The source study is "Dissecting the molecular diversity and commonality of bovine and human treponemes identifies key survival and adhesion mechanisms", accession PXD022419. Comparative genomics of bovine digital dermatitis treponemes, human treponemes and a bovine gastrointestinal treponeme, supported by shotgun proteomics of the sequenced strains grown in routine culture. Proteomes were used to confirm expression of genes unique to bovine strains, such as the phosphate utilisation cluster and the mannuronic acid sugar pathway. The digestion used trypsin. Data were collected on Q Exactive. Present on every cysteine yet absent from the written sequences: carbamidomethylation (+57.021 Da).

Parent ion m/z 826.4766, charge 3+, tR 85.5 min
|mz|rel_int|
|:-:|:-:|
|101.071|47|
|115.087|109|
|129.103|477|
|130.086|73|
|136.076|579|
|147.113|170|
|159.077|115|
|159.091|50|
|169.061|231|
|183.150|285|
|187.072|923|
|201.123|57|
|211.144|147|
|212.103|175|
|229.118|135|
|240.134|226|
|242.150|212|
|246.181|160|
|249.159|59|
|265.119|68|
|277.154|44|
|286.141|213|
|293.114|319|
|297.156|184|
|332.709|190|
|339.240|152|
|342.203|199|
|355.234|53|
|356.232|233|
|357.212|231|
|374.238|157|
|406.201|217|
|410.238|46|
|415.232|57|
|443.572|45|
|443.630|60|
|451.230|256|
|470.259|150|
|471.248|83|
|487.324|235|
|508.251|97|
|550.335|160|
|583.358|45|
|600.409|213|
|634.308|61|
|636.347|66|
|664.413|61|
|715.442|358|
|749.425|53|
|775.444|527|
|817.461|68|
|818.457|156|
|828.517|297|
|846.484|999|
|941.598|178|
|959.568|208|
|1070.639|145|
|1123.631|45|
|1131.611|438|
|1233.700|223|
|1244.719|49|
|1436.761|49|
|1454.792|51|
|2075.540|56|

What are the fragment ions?
147.113 = y1; 246.181 = y2; 374.238 = y3; 487.324 = y4; 600.409 = y5; 715.442 = y6; 828.517 = y7; 941.598 = y8; 1070.639 = y9; 1233.700 = y10; 187.072 = b2; 286.141 = b3; 1131.611 = b11; 1244.719 = b12; 129.103 = y1-H2O; 130.086 = y1-NH3; 356.232 = y3-H2O; 357.212 = y3-NH3; 169.061 = b2-H2O; 817.461 = b8-H2O; 818.457 = b8-NH3; 159.077 = a2; 183.150 = int. PI-CO; 201.123 = int. LD-CO; 211.144 = int. PI; 212.103 = int. PN; 229.118 = int. LD; 242.150 = int. LQ; 249.159 = int. IY-CO; 265.119 = int. YE-CO; 277.154 = int. IY; 293.114 = int. YE; 297.156 = int. PQA; 339.240 = int. PIK; 342.203 = int. ILD; 355.234 = int. ILQ; 410.238 = int. PQAI; 470.259 = int. DILQ; 471.248 = int. EILD; 508.251 = int. PNPQA; 550.335 = int. PIKPN; 101.071 = imm. Q; 136.076 = imm. Y

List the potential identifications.
1. EGVPIKPNPQAIYEILDILQVK | 0.99